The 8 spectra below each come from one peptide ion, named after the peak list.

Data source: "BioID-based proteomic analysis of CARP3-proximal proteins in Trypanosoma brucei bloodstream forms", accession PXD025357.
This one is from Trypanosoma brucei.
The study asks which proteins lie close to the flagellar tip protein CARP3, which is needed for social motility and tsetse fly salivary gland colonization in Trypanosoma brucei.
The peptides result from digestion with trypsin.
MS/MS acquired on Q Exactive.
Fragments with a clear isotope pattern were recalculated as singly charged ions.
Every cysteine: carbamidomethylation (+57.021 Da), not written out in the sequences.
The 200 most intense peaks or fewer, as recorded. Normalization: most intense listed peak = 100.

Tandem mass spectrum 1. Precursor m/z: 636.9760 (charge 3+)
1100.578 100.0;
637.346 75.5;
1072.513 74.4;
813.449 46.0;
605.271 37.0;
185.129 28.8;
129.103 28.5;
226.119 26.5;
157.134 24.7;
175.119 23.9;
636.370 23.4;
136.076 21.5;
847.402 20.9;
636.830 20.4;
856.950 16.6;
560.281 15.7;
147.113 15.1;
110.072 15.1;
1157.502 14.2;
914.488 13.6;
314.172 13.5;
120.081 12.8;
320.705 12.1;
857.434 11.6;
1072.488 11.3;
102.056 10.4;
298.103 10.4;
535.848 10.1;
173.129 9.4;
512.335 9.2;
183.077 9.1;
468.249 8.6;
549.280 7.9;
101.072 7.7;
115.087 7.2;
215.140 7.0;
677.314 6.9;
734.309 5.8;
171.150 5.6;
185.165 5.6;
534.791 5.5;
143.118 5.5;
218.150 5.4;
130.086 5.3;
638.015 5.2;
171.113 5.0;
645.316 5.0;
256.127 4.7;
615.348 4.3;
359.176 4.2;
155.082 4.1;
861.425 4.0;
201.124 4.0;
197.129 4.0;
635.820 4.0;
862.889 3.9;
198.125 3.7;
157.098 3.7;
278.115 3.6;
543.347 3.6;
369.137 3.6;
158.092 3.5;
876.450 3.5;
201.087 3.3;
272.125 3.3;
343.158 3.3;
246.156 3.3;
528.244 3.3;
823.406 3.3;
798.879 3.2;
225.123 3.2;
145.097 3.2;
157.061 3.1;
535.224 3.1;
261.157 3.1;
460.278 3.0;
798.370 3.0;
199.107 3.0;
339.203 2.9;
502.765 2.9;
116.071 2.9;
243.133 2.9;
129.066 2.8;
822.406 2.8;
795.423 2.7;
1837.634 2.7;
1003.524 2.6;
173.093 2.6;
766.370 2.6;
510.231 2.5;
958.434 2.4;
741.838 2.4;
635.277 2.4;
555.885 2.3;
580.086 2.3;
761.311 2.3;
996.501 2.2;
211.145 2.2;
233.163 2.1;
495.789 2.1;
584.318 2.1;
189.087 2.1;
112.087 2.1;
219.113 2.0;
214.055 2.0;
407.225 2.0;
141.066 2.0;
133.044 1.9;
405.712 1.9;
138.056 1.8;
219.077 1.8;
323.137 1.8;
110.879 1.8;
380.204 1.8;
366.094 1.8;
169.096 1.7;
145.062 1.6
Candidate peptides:
1. IAELEAAM[+15.9949]NEHSHELAK, 90%
Precursor mass error: +0.8 ppm
Bonds covered: 7 of 16
Matched peaks: 147.113 [y1+] | 218.150 [y2+] | 460.278 [y4+] | 677.314 [y12++] | 741.838 [y13++] | 798.370 [y14++] | 862.889 [y15++] | 185.129 [b2+] | 314.172 [b3+] | 129.103 [y1-H2O+] | 130.086 [y1-NH3+] | 201.124 [y2-NH3+] | 645.316 [y12-CH4SO++] | 157.134 [a2+] | 102.056 [E immonium] | 110.072 [H immonium] | 798.879 [y14++ M+1]

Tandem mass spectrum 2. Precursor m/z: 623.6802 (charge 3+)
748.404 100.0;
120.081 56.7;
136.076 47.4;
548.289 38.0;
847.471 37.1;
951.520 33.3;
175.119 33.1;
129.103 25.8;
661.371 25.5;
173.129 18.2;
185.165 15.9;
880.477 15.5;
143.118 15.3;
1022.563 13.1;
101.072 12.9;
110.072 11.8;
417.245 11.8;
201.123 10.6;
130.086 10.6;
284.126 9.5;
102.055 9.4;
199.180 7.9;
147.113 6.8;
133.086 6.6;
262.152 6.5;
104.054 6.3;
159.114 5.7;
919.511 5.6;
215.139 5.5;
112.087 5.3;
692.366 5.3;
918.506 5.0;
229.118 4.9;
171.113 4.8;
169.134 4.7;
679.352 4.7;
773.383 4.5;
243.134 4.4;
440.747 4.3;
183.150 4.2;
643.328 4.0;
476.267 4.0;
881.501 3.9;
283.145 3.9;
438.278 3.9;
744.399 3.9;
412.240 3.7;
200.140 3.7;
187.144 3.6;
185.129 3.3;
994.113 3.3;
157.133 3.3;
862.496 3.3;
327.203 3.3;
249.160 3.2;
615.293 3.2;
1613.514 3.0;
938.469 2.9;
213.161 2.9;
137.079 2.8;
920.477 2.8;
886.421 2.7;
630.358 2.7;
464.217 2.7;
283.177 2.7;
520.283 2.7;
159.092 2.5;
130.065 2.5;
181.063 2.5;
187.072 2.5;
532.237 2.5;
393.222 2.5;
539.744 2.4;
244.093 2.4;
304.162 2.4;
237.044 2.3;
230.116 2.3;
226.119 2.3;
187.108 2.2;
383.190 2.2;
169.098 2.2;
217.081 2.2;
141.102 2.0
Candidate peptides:
1. APGLVGGTLGGAAVSLMLER, 99%
Precursor mass error: -0.1 ppm
Bonds covered: 11 of 19
Source protein: Mitochondrial import inner membrane translocase subunit TIM22 (Tb11.01.4870, Q382K7)
Matched peaks: 175.119 [y1+] | 304.162 [y2+] | 417.245 [y3+] | 548.289 [y4+] | 661.371 [y5+] | 748.404 [y6+] | 847.471 [y7+] | 918.506 [y8+] | 169.098 [b2+] | 226.119 [b3+] | 438.278 [b5+] | 951.520 [b12+] | 1022.563 [b13+] | 141.102 [a2+] | 143.118 [int(GL-CO)] | 159.114 [int(VS-CO)] | 171.113 [int(GL)] | 173.129 [int(SL-CO)] | 185.165 [int(LV-CO)] | 187.108 [int(VS)] | 187.144 [int(TL-CO)] | 201.123 [int(SL)] | 213.161 [int(LV)] | 215.139 [int(TL)] | 243.134 [int(LE)] | 327.203 [int(GLVG)] | 102.055 [E immonium] | 104.054 [M immonium] | 112.087 [R-NH3 immonium] | 919.511 [y8+ M+1]

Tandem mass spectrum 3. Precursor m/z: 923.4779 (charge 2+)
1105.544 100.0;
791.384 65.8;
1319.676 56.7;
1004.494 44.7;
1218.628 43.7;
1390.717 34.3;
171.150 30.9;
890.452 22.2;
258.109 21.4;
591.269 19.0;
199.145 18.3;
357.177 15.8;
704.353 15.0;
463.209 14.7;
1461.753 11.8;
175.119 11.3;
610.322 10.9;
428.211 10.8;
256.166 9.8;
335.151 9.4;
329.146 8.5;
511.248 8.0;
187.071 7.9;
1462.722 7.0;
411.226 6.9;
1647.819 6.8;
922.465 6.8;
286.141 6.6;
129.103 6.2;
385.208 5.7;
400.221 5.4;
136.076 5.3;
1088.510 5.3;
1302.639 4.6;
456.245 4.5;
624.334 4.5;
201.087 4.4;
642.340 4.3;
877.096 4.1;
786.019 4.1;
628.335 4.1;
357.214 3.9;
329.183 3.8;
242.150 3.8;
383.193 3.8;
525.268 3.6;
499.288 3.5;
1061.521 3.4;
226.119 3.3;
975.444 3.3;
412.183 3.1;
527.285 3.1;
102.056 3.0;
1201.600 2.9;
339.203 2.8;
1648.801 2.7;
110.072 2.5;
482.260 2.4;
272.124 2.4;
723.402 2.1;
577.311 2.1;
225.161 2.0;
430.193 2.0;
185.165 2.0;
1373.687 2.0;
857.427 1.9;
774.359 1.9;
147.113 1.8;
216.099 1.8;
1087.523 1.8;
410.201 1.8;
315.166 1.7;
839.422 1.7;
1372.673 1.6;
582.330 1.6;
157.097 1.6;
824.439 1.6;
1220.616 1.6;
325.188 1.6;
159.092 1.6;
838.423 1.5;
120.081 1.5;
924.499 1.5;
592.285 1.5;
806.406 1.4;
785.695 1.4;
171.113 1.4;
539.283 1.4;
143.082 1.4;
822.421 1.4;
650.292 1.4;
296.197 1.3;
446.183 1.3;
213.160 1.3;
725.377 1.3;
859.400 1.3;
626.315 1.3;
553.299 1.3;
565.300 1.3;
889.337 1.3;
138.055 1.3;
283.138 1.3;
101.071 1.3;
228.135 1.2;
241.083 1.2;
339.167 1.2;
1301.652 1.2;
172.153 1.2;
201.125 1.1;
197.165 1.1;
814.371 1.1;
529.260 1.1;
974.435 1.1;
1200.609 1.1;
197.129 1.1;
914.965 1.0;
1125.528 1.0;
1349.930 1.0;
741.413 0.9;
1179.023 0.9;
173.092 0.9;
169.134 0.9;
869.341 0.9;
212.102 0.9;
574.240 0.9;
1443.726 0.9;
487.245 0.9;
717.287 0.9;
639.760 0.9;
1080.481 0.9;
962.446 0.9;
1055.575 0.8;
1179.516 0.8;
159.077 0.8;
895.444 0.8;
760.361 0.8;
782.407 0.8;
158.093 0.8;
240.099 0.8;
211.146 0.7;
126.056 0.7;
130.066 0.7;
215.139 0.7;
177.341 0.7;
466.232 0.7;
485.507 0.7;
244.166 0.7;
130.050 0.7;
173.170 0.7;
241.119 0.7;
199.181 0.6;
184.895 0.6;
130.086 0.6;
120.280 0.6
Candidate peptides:
1. VVGEAATLTNVSLQQCR, 99%
Precursor mass error: -0.1 ppm
Bonds covered: 15 of 16
Source protein: Leucine-rich repeat protein (LRRP) (Tb11.46.0011, Q386W3)
Matched peaks: 175.119 [y1+] | 335.151 [y2+] | 463.209 [y3+] | 591.269 [y4+] | 704.353 [y5+] | 791.384 [y6+] | 890.452 [y7+] | 1004.494 [y8+] | 1105.544 [y9+] | 1218.628 [y10+] | 1319.676 [y11+] | 1390.717 [y12+] | 1461.753 [y13+] | 1647.819 [y15+] | 199.145 [b2+] | 256.166 [b3+] | 385.208 [b4+] | 456.245 [b5+] | 527.285 [b6+] | 628.335 [b7+] | 741.413 [b8+] | 1055.575 [b11+] | 158.093 [y1-NH3+] | 446.183 [y3-NH3+] | 574.240 [y4-NH3+] | 774.359 [y6-NH3+] | 1088.510 [y9-NH3+] | 1200.609 [y10-H2O+] | 1201.600 [y10-NH3+] | 1302.639 [y11-NH3+] | 1373.687 [y12-NH3+] | 610.322 [b7-H2O+] | 723.402 [b8-H2O+] | 171.150 [a2+] | 357.214 [a4+] | 499.288 [a6+] | 914.965 [prec-NH3++] | 129.103 [int(VG-CO)] | 143.082 [int(AA)] | 157.097 [int(VG)] | 159.077 [int(GE-CO)] | 173.092 [int(AT)] | 187.071 [int(GE)] | 197.129 [int(TL-H2O)] | 201.087 [int(EA)] | 201.125 [int(SL)] | 215.139 [int(TL)] | 216.099 [int(TN)] | 240.099 [int(GEA-H2O)] | 242.150 [int(LQ)] | 258.109 [int(GEA)] | 272.124 [int(EAA)] | 286.141 [int(VGE)] | 315.166 [int(TNV)] | 329.146 [int(GEAA)] | 329.183 [int(LTN)] | 357.177 [int(VGEA)] | 101.071 [Q immonium] | 102.056 [E immonium] | 172.153 [a2+ M+1]

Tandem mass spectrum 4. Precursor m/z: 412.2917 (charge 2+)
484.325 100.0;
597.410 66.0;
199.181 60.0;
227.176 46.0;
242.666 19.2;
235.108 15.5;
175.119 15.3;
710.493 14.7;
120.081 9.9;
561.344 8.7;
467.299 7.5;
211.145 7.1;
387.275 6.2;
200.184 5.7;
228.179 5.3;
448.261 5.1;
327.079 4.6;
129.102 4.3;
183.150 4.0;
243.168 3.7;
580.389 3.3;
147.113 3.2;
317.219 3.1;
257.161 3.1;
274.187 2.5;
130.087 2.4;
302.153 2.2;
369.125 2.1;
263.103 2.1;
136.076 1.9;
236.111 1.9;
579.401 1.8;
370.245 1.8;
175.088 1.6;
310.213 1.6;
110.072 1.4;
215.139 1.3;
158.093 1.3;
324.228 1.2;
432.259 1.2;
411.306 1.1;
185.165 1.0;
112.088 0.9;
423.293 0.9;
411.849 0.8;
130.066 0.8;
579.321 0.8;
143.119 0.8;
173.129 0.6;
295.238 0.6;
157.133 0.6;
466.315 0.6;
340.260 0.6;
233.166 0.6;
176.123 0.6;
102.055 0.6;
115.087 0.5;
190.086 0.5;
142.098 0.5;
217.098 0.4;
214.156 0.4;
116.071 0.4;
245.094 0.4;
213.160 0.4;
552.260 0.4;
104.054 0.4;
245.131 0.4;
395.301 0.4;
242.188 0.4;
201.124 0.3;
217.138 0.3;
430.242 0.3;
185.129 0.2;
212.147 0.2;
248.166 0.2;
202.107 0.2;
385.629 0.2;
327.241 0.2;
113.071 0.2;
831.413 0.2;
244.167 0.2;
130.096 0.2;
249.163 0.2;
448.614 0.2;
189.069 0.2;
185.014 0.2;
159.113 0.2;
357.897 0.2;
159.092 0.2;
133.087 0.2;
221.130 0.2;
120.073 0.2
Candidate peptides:
1. LLLPLVR, 99%
Precursor mass error: -0.3 ppm
Bonds covered: 6 of 6
Source protein: Uncharacterized protein (Tb11.02.3080, Q385M7)
Matched peaks: 175.119 [y1+] | 274.187 [y2+] | 387.275 [y3+] | 484.325 [y4+] | 242.666 [y4++] | 597.410 [y5+] | 710.493 [y6+] | 227.176 [b2+] | 340.260 [b3+] | 158.093 [y1-NH3+] | 257.161 [y2-NH3+] | 370.245 [y3-NH3+] | 466.315 [y4-H2O+] | 467.299 [y4-NH3+] | 580.389 [y5-NH3+] | 199.181 [a2+] | 183.150 [int(LP-CO)] | 185.165 [int(LV-CO)] | 211.145 [int(LP)] | 213.160 [int(LV)] | 310.213 [int(PLV)] | 324.228 [int(LLP)] | 112.088 [R-NH3 immonium] | 176.123 [y1+ M+1] | 200.184 [a2+ M+1] | 212.147 [int(LP) M+1] | 228.179 [b2+ M+1] | 243.168 [y4++ M+1]

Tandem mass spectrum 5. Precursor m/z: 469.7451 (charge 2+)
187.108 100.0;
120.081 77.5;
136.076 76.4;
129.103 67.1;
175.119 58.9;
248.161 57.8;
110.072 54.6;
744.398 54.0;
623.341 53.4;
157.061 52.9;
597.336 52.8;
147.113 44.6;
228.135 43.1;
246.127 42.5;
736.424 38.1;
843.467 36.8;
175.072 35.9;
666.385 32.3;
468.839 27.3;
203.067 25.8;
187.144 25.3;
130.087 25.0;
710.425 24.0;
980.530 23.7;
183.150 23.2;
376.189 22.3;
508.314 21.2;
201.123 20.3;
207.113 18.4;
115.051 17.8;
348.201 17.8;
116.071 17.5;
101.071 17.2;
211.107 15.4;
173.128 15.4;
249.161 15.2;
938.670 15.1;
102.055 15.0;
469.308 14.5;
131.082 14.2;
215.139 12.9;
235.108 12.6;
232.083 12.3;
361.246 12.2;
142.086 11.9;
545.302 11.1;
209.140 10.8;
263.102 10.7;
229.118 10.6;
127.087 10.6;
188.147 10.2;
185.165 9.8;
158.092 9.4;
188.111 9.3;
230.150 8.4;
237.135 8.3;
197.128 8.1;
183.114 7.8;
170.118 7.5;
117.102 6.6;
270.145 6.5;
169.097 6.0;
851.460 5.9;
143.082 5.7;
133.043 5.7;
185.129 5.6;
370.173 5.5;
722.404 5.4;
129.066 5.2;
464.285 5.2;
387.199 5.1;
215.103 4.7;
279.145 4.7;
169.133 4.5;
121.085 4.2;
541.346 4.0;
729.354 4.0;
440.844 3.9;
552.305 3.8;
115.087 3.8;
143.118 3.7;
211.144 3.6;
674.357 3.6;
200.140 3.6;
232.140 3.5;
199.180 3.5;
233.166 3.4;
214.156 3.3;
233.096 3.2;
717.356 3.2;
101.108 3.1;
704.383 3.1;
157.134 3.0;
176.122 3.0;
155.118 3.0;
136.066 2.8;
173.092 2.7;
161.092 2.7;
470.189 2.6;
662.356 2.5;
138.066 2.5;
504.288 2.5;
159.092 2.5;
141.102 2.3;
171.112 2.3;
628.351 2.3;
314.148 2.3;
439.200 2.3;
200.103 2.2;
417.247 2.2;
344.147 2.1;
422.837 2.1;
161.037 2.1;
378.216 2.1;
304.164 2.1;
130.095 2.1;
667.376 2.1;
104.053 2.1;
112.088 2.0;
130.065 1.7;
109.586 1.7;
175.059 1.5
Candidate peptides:
1. SDIDFITK, 99%
Precursor mass error: -0.0 ppm
Bonds covered: 7 of 7
Source protein: T-complex protein 1 subunit delta (Tb10.70.7050, Q38CD4)
Matched peaks: 147.113 [y1+] | 248.161 [y2+] | 361.246 [y3+] | 508.314 [y4+] | 623.341 [y5+] | 736.424 [y6+] | 851.460 [y7+] | 203.067 [b2+] | 129.103 [y1-H2O+] | 130.087 [y1-NH3+] | 230.150 [y2-H2O+] | 175.072 [a2+] | 344.147 [int(DID)] | 376.189 [int(IDF)] | 101.108 [K immonium] | 120.081 [F immonium] | 121.085 [F immonium M+1]

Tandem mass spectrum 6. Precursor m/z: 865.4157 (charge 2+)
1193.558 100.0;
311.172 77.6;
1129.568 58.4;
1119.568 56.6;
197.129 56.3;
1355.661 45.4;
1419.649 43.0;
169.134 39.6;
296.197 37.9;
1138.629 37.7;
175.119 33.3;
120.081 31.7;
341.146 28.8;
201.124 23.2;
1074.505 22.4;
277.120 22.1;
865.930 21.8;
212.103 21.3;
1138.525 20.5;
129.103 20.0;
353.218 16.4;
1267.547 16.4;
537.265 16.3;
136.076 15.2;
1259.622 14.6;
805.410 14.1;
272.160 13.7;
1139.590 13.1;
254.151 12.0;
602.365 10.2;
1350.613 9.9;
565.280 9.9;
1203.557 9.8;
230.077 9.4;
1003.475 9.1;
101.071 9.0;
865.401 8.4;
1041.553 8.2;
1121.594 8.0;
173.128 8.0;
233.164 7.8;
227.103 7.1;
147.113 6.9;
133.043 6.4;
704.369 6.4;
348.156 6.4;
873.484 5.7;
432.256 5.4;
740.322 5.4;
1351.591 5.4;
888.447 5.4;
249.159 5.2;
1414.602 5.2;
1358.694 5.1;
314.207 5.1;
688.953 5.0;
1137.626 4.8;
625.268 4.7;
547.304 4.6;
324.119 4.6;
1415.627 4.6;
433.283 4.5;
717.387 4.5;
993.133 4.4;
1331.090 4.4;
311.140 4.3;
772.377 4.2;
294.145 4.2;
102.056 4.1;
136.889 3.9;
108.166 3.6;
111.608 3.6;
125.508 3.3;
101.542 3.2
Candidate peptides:
1. PVNPEPQDLEAM[+15.9949]FAR, 90%
Precursor mass error: +1.6 ppm
Bonds covered: 4 of 14
Source protein: Flagellar radial spoke component, putative (Tb11.02.2060, Q385W9)
Matched peaks: 175.119 [y1+] | 1193.558 [y10+] | 1419.649 [y12+] | 197.129 [b2+] | 311.172 [b3+] | 537.265 [b5+] | 1129.568 [y10-CH4SO+] | 1355.661 [y12-CH4SO+] | 294.145 [b3-NH3+] | 169.134 [a2+] | 341.146 [int(NPE)] | 101.071 [Q immonium] | 102.056 [E immonium] | 120.081 [F immonium]

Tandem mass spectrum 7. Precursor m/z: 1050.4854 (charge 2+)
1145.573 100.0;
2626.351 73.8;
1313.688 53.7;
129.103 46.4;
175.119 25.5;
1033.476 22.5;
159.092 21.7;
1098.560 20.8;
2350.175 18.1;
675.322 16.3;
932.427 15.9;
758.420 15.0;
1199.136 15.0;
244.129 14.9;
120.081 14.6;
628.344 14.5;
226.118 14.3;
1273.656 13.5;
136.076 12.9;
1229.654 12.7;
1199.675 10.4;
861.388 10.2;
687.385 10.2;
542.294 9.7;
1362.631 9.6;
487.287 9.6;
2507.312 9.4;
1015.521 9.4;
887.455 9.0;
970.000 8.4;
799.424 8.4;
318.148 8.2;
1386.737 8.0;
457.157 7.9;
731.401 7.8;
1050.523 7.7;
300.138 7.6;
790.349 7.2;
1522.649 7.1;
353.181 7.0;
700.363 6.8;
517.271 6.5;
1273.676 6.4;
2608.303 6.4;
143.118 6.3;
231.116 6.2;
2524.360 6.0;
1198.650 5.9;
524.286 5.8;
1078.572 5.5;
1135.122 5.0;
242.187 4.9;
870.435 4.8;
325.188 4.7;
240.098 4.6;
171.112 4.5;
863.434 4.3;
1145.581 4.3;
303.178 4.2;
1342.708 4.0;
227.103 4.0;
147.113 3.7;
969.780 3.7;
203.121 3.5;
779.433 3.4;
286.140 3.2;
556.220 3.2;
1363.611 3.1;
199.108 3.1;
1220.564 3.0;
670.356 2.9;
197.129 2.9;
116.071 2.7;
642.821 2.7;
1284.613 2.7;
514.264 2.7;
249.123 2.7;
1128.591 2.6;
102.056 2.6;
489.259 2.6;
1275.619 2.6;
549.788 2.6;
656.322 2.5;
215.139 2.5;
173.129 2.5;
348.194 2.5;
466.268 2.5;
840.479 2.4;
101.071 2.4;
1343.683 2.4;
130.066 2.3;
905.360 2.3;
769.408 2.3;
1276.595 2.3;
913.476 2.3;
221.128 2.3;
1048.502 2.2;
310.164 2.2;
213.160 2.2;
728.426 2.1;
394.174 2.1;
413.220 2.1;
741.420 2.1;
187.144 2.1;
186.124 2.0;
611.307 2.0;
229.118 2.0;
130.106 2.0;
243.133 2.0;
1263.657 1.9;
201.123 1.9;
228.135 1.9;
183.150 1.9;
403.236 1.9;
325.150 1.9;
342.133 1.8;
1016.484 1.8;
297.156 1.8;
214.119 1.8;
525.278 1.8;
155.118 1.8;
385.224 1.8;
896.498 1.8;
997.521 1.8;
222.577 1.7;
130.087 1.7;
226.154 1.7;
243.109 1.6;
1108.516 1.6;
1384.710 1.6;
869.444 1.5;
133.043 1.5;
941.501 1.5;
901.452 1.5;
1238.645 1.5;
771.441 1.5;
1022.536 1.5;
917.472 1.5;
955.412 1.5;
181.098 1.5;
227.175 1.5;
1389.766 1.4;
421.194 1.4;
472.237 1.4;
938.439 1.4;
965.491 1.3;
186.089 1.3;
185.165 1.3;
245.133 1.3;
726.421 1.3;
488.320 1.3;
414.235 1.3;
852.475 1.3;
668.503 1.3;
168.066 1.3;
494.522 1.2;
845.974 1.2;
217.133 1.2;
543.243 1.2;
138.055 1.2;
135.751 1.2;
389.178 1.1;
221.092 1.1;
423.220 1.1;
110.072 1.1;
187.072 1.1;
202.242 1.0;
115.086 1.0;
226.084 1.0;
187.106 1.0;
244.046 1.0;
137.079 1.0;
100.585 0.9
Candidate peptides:
1. VMSLFCSELTAADGEWQR, 90%
Precursor mass error: +5.3 ppm
Bonds covered: 12 of 17
Source protein: Uncharacterized protein (Tb05.1P6.640, Q57ZQ5)
Matched peaks: 175.119 [y1+] | 303.178 [y2+] | 489.259 [y3+] | 675.322 [y5+] | 790.349 [y6+] | 861.388 [y7+] | 932.427 [y8+] | 1033.476 [y9+] | 1362.631 [y12+] | 1522.649 [y13+] | 231.116 [b2+] | 318.148 [b3+] | 472.237 [y3-NH3+] | 300.138 [b3-H2O+] | 413.220 [b4-H2O+] | 203.121 [a2+] | 226.118 [int(TAA-H2O)] | 244.129 [int(TAA)] | 348.194 [int(SLF)] | 421.194 [int(LFC)] | 101.071 [Q immonium] | 102.056 [E immonium] | 120.081 [F immonium] | 133.043 [C(cam) immonium] | 159.092 [W immonium] | 245.133 [int(TAA) M+1]

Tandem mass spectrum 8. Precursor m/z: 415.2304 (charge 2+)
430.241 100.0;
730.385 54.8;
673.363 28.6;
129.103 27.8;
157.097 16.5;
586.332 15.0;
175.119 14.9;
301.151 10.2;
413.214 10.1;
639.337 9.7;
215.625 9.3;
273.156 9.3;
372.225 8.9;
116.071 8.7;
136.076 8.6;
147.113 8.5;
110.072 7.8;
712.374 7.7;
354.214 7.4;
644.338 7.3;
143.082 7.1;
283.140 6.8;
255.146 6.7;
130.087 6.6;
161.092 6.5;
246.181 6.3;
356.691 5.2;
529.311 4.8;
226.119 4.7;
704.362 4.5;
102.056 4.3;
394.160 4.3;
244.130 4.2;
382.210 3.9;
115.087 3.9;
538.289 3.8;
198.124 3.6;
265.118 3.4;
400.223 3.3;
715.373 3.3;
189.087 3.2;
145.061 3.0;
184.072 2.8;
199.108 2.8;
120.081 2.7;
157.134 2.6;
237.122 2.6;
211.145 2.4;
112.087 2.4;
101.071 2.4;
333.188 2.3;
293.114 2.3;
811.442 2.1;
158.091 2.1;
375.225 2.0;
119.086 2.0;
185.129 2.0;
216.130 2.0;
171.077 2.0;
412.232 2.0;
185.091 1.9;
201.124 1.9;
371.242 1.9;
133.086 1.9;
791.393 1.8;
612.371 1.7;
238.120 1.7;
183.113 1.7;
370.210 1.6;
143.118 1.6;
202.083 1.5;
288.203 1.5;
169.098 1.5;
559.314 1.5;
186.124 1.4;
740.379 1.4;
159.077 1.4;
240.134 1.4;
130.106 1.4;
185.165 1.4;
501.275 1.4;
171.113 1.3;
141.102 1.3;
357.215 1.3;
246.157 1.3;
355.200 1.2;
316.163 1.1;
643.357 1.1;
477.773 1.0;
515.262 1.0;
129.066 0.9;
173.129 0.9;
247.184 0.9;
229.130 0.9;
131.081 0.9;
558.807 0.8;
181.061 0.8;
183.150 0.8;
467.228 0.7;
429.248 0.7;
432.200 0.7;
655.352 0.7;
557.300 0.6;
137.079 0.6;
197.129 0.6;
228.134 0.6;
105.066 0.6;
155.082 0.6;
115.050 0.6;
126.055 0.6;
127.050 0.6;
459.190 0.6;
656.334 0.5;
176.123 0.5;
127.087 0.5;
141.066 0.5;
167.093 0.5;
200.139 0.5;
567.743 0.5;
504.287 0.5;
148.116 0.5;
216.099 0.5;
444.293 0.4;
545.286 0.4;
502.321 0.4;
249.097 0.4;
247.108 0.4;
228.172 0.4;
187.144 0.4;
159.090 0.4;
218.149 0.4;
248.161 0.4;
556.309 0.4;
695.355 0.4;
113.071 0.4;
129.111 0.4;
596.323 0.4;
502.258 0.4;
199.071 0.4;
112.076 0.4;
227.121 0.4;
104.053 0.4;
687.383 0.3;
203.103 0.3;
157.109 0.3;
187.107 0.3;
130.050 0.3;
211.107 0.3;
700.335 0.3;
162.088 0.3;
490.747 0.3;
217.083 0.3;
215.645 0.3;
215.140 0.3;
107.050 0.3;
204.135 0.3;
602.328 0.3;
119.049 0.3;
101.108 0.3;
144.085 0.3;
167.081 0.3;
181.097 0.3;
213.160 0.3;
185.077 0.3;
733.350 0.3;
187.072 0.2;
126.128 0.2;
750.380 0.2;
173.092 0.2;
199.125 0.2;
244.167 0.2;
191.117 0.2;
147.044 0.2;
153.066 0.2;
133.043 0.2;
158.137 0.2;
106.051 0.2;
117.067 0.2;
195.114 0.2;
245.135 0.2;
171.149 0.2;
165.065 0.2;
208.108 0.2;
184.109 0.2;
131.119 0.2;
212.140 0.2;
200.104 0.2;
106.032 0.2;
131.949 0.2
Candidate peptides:
1. VGSGVPSAR, 99%
Precursor mass error: +1.1 ppm
Bonds covered: 8 of 8
Source protein: Chaperone protein DNAJ, putative (Tb09.211.1550, Q38E01)
Matched peaks: 175.119 [y1+] | 246.157 [y2+] | 333.188 [y3+] | 430.241 [y4+] | 215.625 [y4++] | 529.311 [y5+] | 586.332 [y6+] | 673.363 [y7+] | 730.385 [y8+] | 157.097 [b2+] | 244.130 [b3+] | 301.151 [b4+] | 400.223 [b5+] | 157.109 [y1-H2O+] | 158.091 [y1-NH3+] | 229.130 [y2-NH3+] | 316.163 [y3-NH3+] | 412.232 [y4-H2O+] | 413.214 [y4-NH3+] | 656.334 [y7-NH3+] | 712.374 [y8-H2O+] | 356.691 [y8-H2O++] | 226.119 [b3-H2O+] | 283.140 [b4-H2O+] | 382.210 [b5-H2O+] | 129.103 [a2+] | 273.156 [a4+] | 372.225 [a5+] | 117.067 [int(GS-CO)] | 127.050 [int(GS-H2O)] | 131.081 [int(SA-CO)] | 141.066 [int(SA-H2O)] | 145.061 [int(GS)] | 159.077 [int(SA)] | 167.081 [int(PS-H2O)] | 184.072 [int(GSG-H2O)] | 185.091 [int(PS)] | 197.129 [int(VP)] | 202.083 [int(GSG)] | 355.200 [int(VPSA)] | 112.087 [R-NH3 immonium] | 176.123 [y1+ M+1] | 185.077 [int(GSG-H2O) M+1] | 227.121 [b3-H2O+ M+1] | 245.135 [b3+ M+1]